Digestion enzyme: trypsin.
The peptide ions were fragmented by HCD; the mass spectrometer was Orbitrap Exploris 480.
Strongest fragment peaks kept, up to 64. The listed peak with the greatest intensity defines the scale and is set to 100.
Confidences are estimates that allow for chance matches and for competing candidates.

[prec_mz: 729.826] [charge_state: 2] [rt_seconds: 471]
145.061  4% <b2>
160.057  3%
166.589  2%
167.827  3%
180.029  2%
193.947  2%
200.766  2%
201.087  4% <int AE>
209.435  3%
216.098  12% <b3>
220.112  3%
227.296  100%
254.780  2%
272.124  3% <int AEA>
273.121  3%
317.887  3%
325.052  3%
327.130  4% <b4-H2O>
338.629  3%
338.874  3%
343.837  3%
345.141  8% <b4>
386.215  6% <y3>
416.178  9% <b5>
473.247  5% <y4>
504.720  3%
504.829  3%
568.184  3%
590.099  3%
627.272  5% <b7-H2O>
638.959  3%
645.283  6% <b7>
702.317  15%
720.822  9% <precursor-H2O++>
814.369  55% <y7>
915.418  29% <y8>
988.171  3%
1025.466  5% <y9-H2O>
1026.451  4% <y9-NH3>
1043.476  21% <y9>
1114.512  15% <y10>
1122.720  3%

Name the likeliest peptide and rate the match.
SGAEAQTPEDSPNR (confidence 99%)

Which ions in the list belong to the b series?
b2, b3, b4, b5 and b7.